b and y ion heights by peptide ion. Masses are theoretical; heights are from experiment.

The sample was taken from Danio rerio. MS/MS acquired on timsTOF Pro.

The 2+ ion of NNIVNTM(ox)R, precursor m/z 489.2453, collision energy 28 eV
229.09 [267] (b2)
342.18 [1000] (b3)
423.20 [305] (y3)
537.24 [743] (y4)
555.29 [105] (b5)
636.31 [867] (y5)
749.40 [343] (y6)
863.44 [171] (y7)

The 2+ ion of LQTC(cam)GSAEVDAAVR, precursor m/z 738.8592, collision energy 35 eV
242.15 [149] (b2)
274.19 [432] (y2)
343.20 [919] (b3)
345.22 [324] (y3)
416.26 [608] (y4)
503.23 [1000] (b4)
531.29 [635] (y5)
560.25 [865] (b5)
630.36 [135] (y6)
647.28 [176] (b6)
718.32 [135] (b7)
759.40 [378] (y7)
830.44 [243] (y8)
847.36 [378] (b8)
917.47 [1000] (y9)
946.43 [487] (b9)
974.49 [635] (y10)
1134.52 [324] (y11)
1235.57 [351] (y12)
1363.63 [243] (y13)

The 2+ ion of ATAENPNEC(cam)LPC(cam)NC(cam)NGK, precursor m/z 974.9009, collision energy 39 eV
244.13 [244] (b3)
318.18 [573] (y3)
373.17 [476] (b4)
478.21 [244] (y4)
487.21 [1000] (b5)
584.27 [451] (b6)
592.25 [524] (y5)
698.31 [610] (b7)
752.28 [354] (y6)
827.35 [268] (b8)
849.33 [573] (y7)
962.42 [451] (y8)
987.38 [671] (b9)
1100.47 [305] (b10)
1122.45 [415] (y9)
1197.52 [110] (b11)
1251.49 [122] (y10)
1357.55 [244] (b12)
1462.59 [317] (y12)

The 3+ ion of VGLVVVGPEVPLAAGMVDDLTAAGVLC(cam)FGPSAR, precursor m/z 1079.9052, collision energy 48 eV
246.16 [396] (y2)
270.18 [760] (b3)
333.19 [469] (y3)
369.25 [625] (b4)
430.24 [708] (y4)
454.23 [260] (y8^2+)
468.32 [1000] (b5)
487.26 [552] (y5)
567.39 [688] (b6)
567.79 [323] (y11^2+)
603.31 [271] (y12^2+)
624.41 [448] (b7)
634.33 [469] (y6)
653.83 [312] (y13^2+)
721.46 [354] (b8)
794.36 [802] (y7)
825.40 [240] (y16^2+)
850.50 [375] (b9)
907.45 [458] (y8)
949.57 [427] (b10)
1006.51 [188] (y9)
1063.54 [479] (y10)
1134.57 [271] (y11)
1145.07 [458] (y23^2+)
1194.61 [281] (y24^2+)
1205.61 [260] (y12)
1301.78 [115] (b14)
1588.91 [240] (b17)

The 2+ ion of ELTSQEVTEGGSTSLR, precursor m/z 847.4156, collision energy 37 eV
243.13 [623] (b2)
288.20 [410] (y2)
344.18 [688] (b3)
375.24 [1000] (y3)
431.21 [820] (b4)
476.28 [803] (y4)
559.27 [312] (b5)
563.31 [705] (y5)
620.34 [148] (y6)
677.36 [426] (y7)
688.31 [344] (b6)
787.38 [148] (b7)
806.40 [606] (y8)
907.45 [967] (y9)
1006.52 [639] (y10)
1131.52 [148] (b11)
1135.56 [148] (y11)
1263.62 [361] (y12)

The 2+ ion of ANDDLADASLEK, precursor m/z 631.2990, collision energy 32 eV
301.11 [917] (b3)
416.14 [1000] (b4)
476.27 [764] (y4)
529.23 [528] (b5)
547.31 [222] (y5)
600.26 [736] (b6)
662.34 [167] (y6)
733.37 [611] (y7)
846.46 [722] (y8)
961.48 [125] (y9)

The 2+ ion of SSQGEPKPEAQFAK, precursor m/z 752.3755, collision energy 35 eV
303.13 [448] (b3)
360.15 [431] (b4)
365.22 [793] (y3)
489.19 [1000] (b5)
493.28 [224] (y4)
564.31 [155] (y5)
790.41 [741] (y7)
940.44 [448] (b9)
1015.56 [448] (y9)
1139.53 [431] (b11)
1286.60 [172] (b12)

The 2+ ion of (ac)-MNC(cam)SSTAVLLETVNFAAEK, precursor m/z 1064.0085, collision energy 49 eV
276.16 [381] (y2)
288.10 [1000] (b2)
347.19 [657] (y3)
418.23 [530] (y4)
448.13 [702] (b3)
535.16 [925] (b4)
565.30 [194] (y5)
622.20 [448] (b5)
679.34 [254] (y6)
723.24 [291] (b6)
778.41 [358] (y7)
794.28 [246] (b7)
879.46 [306] (y8)
893.35 [172] (b8)
1006.43 [187] (b9)
1008.50 [485] (y9)
1119.52 [224] (b10)
1121.58 [134] (y10)
1234.67 [75] (y11)
1333.74 [306] (y12)
1404.77 [164] (y13)
1679.89 [187] (y16)

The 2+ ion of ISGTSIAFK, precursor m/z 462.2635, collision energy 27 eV
294.18 [688] (y2)
359.19 [453] (b4)
365.22 [632] (y3)
446.22 [245] (b5)
478.30 [292] (y4)
565.33 [292] (y5)
666.38 [1000] (y6)
723.40 [717] (y7)
810.44 [906] (y8)

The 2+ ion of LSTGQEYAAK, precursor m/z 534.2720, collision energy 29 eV
218.15 [72] (y2)
289.19 [396] (y3)
452.25 [281] (y4)
581.29 [317] (y5)
709.35 [79] (y6)
766.37 [1000] (y7)
850.39 [324] (b8)
867.42 [446] (y8)
954.45 [403] (y9)

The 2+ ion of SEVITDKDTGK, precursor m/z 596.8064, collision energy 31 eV
305.18 [743] (y3)
316.15 [600] (b3)
548.30 [186] (y5)
663.33 [157] (y6)
764.38 [757] (y7)
877.46 [1000] (y8)
888.43 [657] (b8)
976.53 [300] (y9)